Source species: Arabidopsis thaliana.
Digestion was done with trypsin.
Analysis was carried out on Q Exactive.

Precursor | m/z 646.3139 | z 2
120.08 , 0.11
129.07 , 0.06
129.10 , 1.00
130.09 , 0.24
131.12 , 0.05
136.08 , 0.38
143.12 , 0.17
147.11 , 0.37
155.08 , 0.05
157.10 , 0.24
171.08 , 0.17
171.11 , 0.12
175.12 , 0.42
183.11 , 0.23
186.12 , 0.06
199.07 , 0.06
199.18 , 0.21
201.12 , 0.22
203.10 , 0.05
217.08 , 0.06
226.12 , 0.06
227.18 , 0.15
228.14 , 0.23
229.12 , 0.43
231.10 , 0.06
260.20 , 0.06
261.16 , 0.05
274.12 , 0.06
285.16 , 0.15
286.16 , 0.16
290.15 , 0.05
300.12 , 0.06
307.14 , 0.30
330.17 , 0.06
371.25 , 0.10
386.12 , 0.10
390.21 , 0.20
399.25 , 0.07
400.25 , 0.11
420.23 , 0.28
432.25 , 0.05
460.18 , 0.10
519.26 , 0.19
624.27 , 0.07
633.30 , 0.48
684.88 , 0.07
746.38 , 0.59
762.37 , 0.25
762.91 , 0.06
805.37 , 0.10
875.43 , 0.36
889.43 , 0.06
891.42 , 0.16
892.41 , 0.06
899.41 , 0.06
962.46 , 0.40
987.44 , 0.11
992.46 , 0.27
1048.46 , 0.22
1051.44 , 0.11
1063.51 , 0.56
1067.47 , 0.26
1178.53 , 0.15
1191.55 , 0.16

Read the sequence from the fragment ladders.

Since the precursor at m/z 646.3139 has charge 2+, its neutral mass is 1290.613 Da.

In the y series, reading runs from the C-terminus and begins at water plus a proton (19.018):
y1 175.12: +156.10 = R
y3 390.21: +215.09 = maybe N + T, or Q + S; order not shown
y4 519.26: +129.05 = E
y5 633.30: +114.04 = N
y6 746.38: +113.08 = L/I
y7 875.43: +129.05 = E
y8 962.46: +87.03 = S
y9 1063.51: +101.05 = T
y10 1178.53: +115.02 = D
Spacing between the final y ion and MH+: 113.09 = L/I

b-ion ladder, read starting at the N-terminus, from a single proton (1.007):
b2 229.12: +228.11 = maybe D + L/I, or E + V, or M + P; order not shown
b3 330.17: +101.05 = T

Combined: LDTSELNE[gap 215.09]R. These steps give only the mass of each gap. Any L could be I.

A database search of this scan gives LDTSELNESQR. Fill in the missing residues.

Gap 215.09 -> SQ (215.091)
Its calculated mass is 1290.605 Da, and the precursor gives 1290.613.

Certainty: 99%
Peak identities:
* 746.38 = y6
* 1063.51 = y9
* 633.30 = y5
* 229.12 = b2
* 175.12 = y1
* 962.46 = y8
* 875.43 = y7
* 201.12 = a2
* 390.21 = y3
* 519.26 = y4
* 1178.53 = y10
* 330.17 = b3